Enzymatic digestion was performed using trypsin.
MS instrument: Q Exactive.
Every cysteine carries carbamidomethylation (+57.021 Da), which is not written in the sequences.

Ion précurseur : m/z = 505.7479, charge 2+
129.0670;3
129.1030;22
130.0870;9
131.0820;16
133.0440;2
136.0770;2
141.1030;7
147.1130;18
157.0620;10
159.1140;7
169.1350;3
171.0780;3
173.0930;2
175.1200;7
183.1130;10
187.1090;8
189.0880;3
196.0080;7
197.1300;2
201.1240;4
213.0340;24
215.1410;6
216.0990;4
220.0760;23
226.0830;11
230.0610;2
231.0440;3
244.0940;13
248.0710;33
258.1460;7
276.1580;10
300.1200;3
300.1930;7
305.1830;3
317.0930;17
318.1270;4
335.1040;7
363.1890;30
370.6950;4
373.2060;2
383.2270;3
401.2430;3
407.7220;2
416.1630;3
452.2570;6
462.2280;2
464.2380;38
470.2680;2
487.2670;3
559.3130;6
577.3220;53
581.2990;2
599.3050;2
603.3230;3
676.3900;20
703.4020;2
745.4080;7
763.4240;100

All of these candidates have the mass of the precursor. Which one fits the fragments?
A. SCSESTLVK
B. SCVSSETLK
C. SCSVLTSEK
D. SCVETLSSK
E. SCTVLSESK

C, sequence SCSVLTSEK. Tally of matched b and y ions: 6 for A, 5 for B, 10 for C, 4 for D and 5 for E.

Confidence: firm
Annotated peaks:
m/z 147.1130: y1 +K
m/z 276.1580: y2 +E
m/z 363.1890: y3 +S
m/z 464.2380: y4 +T
m/z 577.3220: y5 +L
m/z 676.3900: y6 +V
m/z 763.4240: y7 +S
m/z 462.2280: y8^2+ +C
m/z 248.0710: b2 +SC
m/z 335.1040: b3 +S
m/z 129.1030: y1-18
m/z 130.0870: y1-17
m/z 258.1460: y2-18
m/z 559.3130: y5-18
m/z 745.4080: y7-18
m/z 373.2060: y7-18^2+
m/z 230.0610: b2-18
m/z 317.0930: b3-18
m/z 416.1630: b4-18
m/z 220.0760: a2
m/z 159.1140: internal-SV-28
m/z 171.0780: internal-TS-18
m/z 187.1090: internal-SV
m/z 189.0880: internal-TS
m/z 197.1300: internal-LT-18
m/z 215.1410: internal-LT
m/z 300.1930: internal-SVL
m/z 401.2430: internal-SVLT
m/z 133.0440: imm C(cam)